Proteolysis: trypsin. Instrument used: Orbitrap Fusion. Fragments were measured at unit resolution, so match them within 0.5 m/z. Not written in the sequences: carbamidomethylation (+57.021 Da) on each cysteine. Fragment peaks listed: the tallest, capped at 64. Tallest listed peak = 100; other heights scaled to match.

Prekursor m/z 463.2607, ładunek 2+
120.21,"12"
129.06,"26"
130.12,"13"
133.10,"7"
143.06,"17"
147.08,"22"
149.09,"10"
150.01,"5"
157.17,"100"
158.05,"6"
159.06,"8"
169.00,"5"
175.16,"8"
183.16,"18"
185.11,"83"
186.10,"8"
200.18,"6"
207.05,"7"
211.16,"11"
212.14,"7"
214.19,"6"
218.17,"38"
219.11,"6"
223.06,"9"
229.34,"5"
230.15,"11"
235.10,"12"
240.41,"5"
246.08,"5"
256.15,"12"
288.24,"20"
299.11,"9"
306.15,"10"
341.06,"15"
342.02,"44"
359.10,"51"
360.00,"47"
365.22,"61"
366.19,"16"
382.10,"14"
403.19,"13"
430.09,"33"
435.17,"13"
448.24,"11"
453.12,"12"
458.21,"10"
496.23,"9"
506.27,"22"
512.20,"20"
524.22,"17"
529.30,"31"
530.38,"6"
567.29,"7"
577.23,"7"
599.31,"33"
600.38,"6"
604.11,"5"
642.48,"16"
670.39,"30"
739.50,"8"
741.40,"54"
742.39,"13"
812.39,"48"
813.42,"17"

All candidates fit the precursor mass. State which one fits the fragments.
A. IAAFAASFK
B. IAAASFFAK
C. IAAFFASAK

Final answer: B, IAAASFFAK. Number of matched b and y ions: 7 for A, 10 for B and 8 for C.

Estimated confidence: high, 99%
Peaks accounted for: 147.08: y1, 218.17: y2, 365.22: y3, 512.20: y4, 599.31: y5, 670.39: y6, 741.40: y7, 812.39: y8, 185.11: b2, 256.15: b3, 129.06: y1-H2O, 200.18: y2-H2O, 157.17: a2, 120.21: immonium F, 366.19: y3 13C, 600.38: y5 13C, 742.39: y7 13C, 813.42: y8 13C